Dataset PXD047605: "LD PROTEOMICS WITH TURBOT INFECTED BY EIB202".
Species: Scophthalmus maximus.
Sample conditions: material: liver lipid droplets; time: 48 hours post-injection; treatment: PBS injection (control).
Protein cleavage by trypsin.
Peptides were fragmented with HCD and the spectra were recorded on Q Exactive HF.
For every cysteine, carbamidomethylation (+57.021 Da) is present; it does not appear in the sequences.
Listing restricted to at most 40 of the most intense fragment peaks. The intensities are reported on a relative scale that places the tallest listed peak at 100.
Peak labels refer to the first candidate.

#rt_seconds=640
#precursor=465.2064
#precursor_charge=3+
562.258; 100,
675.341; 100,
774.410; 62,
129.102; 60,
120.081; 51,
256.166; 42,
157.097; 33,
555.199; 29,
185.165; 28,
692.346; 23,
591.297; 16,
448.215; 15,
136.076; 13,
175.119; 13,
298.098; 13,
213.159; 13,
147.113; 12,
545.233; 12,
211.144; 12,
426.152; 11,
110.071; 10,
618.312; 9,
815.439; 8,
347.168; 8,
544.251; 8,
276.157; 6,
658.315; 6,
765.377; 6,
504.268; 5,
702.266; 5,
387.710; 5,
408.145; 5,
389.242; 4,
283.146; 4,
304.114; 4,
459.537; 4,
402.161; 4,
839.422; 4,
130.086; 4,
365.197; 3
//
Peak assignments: 129.102 = y1-H2O+, 120.081 = Imm-F, 555.199 = b4+, 692.346 = y6+, 591.297 = y5+, 298.098 = b2+, 147.113 = y1+, 426.152 = b3+, 110.071 = Imm-H, 276.157 = y2+, 504.268 = y4+, 702.266 = b5+, 408.145 = b3-H2O+, 389.242 = y3+, 304.114 = internal TSD, 459.537 = precursor-NH3+++, 402.161 = b6++, 839.422 = y7+, 130.086 = y1-NH3+
ID: HCQEFTSDLEK
Certainty: 99%
PTMs: only the fixed ones
Bond coverage: 9 of 10
From protein: Serotransferrin (tfa, A0A2U9BJ92)
Taxon: Scophthalmus maximus
Observed mass: 1392.597 Da
Probably mixed in: GVVINTGDR (2+), giving 157.097 = b2+, 175.119 = y1+, 256.166 = b3+, 347.168 = y3+, 448.215 = y4+, 562.258 = y5+, 675.341 = y6+, 774.410 = y7+